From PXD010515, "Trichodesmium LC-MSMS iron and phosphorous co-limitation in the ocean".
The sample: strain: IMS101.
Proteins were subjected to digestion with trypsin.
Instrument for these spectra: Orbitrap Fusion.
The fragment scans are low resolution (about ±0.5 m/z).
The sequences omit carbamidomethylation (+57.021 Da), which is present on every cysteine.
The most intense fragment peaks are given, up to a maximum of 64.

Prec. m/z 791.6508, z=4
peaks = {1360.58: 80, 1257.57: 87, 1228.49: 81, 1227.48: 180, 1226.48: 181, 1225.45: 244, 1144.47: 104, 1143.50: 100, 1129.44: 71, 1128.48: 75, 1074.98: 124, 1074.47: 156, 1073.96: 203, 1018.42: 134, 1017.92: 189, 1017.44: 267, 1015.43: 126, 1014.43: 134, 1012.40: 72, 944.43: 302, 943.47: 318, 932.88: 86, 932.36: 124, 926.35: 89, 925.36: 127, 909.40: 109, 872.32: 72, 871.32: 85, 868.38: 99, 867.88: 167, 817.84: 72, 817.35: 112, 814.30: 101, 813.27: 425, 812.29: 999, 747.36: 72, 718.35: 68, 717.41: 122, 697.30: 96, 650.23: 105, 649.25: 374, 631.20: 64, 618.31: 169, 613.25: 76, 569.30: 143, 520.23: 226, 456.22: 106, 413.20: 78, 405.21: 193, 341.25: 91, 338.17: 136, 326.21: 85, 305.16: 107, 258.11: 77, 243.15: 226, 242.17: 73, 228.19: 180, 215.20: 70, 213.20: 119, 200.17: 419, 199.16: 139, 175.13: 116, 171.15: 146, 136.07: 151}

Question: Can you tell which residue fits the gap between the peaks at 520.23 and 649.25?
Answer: The observed gap, 129.02, agrees with the residue mass of glutamate (E), 129.04.

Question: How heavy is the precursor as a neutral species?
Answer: The value is 3162.574 Da, the product of (m/z − 1.00728) and 4.

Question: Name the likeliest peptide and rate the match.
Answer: VVEQLKPLLDKGDM[Oxidation]IIDGGNSLYEDTER [99%]

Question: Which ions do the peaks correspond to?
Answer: 175.13 = y1 +R | 405.21 = y3 +TE | 520.23 = y4 +D | 649.25 = y5 +E | 812.29 = y6 +Y | 925.36 = y7 +L | 1012.40 = y8 +S | 199.16 = b2 +VV | 456.22 = b4 +EQ | 569.30 = b5 +L | 697.30 = b6 +K | 631.20 = y5-H2O | 171.15 = a2 | 136.07 = Imm-Y | 650.23 = y5 iso1 | 813.27 = y6 iso1 | 926.35 = y7 iso1

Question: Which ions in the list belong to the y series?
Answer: y1, y3, y4, y5, y6, y7 and y8.